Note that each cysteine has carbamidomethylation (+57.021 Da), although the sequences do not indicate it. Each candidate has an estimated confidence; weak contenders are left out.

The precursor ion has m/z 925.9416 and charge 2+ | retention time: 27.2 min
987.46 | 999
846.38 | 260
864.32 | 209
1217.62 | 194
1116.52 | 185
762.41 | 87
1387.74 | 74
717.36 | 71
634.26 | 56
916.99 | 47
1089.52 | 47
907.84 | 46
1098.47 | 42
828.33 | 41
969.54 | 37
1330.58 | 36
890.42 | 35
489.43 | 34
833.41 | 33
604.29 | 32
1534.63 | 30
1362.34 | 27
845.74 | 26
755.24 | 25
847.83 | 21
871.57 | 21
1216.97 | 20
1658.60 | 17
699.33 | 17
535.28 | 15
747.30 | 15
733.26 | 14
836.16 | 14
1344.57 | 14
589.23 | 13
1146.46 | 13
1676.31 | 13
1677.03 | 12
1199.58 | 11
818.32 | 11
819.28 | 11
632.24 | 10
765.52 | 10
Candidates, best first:
* VGCFGLTEPGAGTDASGVR | confident
Chemical formula: C77H123N23O28S
Calculated mass: 1849.8629 Da
Precursor error: +3.1 ppm
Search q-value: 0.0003
Protein match: Acyl-CoA dehydrogenase (acdA_1, A0A136WBL6)
Position in protein: 120-138
Neutral mass: 1849.869 Da
Assigned peaks:
  987.46 y11+
  846.38 b8-H2O+
  864.32 b8+
  1217.62 y13+
  1116.52 y12+
  762.41 y8+
  1387.74 y15+
  717.36 b7-H2O+
  634.26 b6+
  916.99 precursor-H2O++
  1089.52 b11+
  1098.47 y12-H2O+
  969.54 y11-H2O+
  1330.58 y14+
  890.42 y10+
  489.43 y5+
  833.41 y9+
  604.29 y6+
  1534.63 y16+
  847.83 y17++
  1344.57 b14-H2O+
  1146.46 b12+
  1199.58 y13-H2O+

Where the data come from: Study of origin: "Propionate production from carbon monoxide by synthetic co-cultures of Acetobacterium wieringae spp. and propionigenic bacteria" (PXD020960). The study's record names Acetobacterium wieringae and Anaerotignum neopropionicum DSM 3847. Recorded for this sample: strain: Acetobacterium wieringae strain JM + Anaerotignum neopropionicum DSM 3847; material: cell pellet; treatment: carbon monoxide with 20 mM acetate; medium: basal medium with 1 mM formate, 0.1 g/L yeast extract, 20 mM acetate, CO/N2/CO2 (50:30:20) headspace; time: day 4; extract: SDS lysate, in-gel trypsin digest; fraction: gel slice 1. The protease here was trypsin. The instrument in this experiment was LTQ Orbitrap; ions were fragmented by CID. Fragment tolerance: 0.5 m/z.